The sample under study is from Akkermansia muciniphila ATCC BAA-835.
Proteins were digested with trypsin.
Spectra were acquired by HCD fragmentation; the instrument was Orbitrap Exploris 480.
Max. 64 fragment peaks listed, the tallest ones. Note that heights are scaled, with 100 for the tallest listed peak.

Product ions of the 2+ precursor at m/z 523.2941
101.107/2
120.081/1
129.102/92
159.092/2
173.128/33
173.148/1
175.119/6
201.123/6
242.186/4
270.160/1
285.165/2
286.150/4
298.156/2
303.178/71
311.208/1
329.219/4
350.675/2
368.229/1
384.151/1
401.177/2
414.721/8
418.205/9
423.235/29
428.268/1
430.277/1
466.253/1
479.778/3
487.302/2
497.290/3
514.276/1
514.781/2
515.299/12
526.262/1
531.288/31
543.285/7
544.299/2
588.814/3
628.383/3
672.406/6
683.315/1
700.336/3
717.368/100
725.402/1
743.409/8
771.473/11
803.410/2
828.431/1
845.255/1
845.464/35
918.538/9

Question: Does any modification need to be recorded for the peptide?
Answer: No, none to report.

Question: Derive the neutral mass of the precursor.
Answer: 1044.574 Da, calculated as (m/z − 1.00728) × 2.

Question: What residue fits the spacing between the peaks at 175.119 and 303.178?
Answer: Difference 128.059, in line with glutamine (Q) (residue mass 128.059).

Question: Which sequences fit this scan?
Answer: SLKWLDQR
Conf.: confident, 99%

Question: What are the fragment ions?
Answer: 101.107 [imm. K], 159.092 [imm. W], 173.128 [a2], 175.119 [y1], 201.123 [b2], 242.186 [int(LK)], 285.165 [y2-H2O], 286.150 [y2-NH3], 303.178 [y2], 311.208 [b3-H2O], 329.219 [b3], 350.675 [y5-NH3(2+)], 401.177 [y3-NH3], 414.721 [y6-NH3(2+)], 418.205 [y3], 423.235 [y6(2+)], 428.268 [int(LKW)], 479.778 [y7(2+)], 487.302 [a4], 497.290 [b4-H2O], 514.781 [precursor-NH3(2+)], 515.299 [b4], 531.288 [y4], 628.383 [b5], 700.336 [y5-NH3], 717.368 [y5], 725.402 [b6-H2O], 743.409 [b6], 828.431 [y6-NH3], 845.464 [y6]
Likely co-fragmented peptide: KFVEIALAR, charge 2, m/z 523.82; its peaks: 430.277 [y4], 672.406 [y6], 771.473 [y7], 918.538 [y8]